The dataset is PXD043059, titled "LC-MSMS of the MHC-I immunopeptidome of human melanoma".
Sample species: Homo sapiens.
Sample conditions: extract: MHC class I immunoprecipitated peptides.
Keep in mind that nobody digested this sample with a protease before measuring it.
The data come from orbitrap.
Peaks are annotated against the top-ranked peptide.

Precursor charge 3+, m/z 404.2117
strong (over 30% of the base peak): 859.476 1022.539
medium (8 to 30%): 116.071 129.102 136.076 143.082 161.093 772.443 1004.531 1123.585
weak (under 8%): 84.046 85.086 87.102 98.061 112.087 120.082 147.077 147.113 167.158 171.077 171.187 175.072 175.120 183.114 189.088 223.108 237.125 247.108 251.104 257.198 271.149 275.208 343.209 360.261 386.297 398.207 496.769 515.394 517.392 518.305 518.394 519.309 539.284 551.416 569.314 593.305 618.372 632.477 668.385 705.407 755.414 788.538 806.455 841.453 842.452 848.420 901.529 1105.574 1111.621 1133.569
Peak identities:
1022.539 y9
859.476 y8
136.076 immonium Y
1123.585 y10
161.093 a2
772.443 y7
1004.531 y9-H2O
189.088 b2
175.120 y1
755.414 y7-NH3
842.452 y8-NH3
1105.574 y10-H2O
147.077 internal SS-CO
223.108 internal YS-CO
175.072 internal SS
569.314 y5-NH3
343.209 y6^2
171.077 b2-H2O
398.207 p-H2O^3
112.087 immonium R-NH3
668.385 y6-NH3
251.104 internal YS
Ranking:
1) STYSSVRPASR (confidence 0.99)
Formula: C50H83N17O18
Explained intensity: 68%
Cleavages seen: 6 of 10
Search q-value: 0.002
Protein: Cytospin-B (SPECC1, Q5M775)
Position in protein: 869-879
Species: Homo sapiens
Neutral mass: 1209.613 Da
Residues the ladder does not order: V6-S10